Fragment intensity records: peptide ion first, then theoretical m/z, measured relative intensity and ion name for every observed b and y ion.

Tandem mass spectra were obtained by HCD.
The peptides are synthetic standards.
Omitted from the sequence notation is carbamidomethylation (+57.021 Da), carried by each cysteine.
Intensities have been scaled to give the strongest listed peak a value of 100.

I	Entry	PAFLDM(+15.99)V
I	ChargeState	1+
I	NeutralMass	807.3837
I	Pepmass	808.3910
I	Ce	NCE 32
M/Z,height %,ion
169.097,51,b2
265.122,18,y2
316.166,100,b3
380.149,16,y3
429.250,24,b4
493.233,8,y4
544.277,50,b5
640.301,8,y5
691.312,9,b6

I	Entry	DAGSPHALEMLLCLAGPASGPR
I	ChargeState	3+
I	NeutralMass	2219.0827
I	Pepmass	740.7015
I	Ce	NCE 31
M/Z,height %,ion
175.119,3,y1
187.071,3,b2
244.093,1,b3
272.172,3,y2
292.661,9,y6^2+
321.172,2,y7^2+
329.193,5,y3
331.125,2,b4
413.233,1,y9^2+
416.225,6,y4
439.704,1,b9^2+
487.262,4,y5
493.248,2,y10^2+
505.224,6,b10^2+
561.766,13,b11^2+
565.237,2,b6
584.315,42,y6
618.308,6,b12^2+
636.274,5,b7
641.337,100,y7
698.323,3,b13^2+
712.374,76,y8
749.358,5,b8
825.458,28,y9
878.400,16,b9
985.488,29,y10
1009.441,33,b10
1098.572,5,y11
1122.525,33,b11
1235.609,16,b12
1395.640,4,b13

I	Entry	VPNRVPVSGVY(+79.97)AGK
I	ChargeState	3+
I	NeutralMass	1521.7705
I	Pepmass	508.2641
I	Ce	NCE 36
M/Z,height %,ion
147.113,21,y1
197.128,12,b2
204.134,35,y2
234.140,36,b4^2+
275.171,44,y3
283.674,14,b5^2+
309.138,4,y5^2+
332.200,35,b6^2+
337.649,4,y6^2+
381.165,4,y7^2+
425.251,2,b8^2+
453.761,7,b9^2+
467.272,81,b4
479.226,3,y9^2+
518.201,84,y4
566.341,44,b5
606.810,5,y11^2+
617.269,16,y5
663.394,36,b6
663.832,32,y12^2+
674.291,47,y6
712.358,55,y13^2+
761.323,100,y7
762.462,7,b7
860.391,8,y8
906.516,20,b9
957.444,18,y9
1056.513,3,y10

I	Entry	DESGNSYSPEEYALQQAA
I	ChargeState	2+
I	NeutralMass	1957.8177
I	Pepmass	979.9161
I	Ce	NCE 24
M/Z,height %,ion
161.092,13,y2
289.151,58,y3
332.109,14,b3
417.209,51,y4
503.173,22,b5
530.293,23,y5
590.205,31,b6
601.330,16,y6
753.269,56,b7
764.394,13,y7
840.301,64,b8
1119.532,100,y10
1195.439,20,b11
1206.564,42,y11
1358.502,14,b12
1429.539,20,b13
1542.623,16,b14

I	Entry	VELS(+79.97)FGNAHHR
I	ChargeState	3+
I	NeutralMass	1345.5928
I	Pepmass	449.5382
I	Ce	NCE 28
M/Z,height %,ion
175.119,43,y1
225.122,9,y3^2+
229.118,100,b2
260.641,3,y4^2+
312.178,43,y2
317.662,7,y5^2+
342.202,4,b3
346.173,35,y6^2+
419.707,34,y7^2+
503.206,15,y8^2+
520.274,21,y4
559.748,3,y9^2+
624.269,8,y10^2+
634.317,14,y5
691.338,40,y6
838.407,16,y7

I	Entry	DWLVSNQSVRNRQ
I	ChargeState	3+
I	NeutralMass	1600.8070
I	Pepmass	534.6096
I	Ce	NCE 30
M/Z,height %,ion
147.076,6,y1
302.114,35,b2
415.198,7,b3
501.265,3,y8^2+
544.781,42,y9^2+
594.316,73,y10^2+
650.858,100,y11^2+

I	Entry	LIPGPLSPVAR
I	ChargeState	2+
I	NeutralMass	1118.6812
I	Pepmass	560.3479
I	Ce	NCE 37
M/Z,height %,ion
175.119,10,y1
227.175,7,b2
246.156,2,y2
265.158,1,y5^2+
345.224,1,y3
370.227,68,y7^2+
398.737,7,y8^2+
442.277,65,y4
447.264,37,y9^2+
529.309,100,y5
642.393,35,y6
739.446,41,y7
796.468,89,y8
893.520,51,y9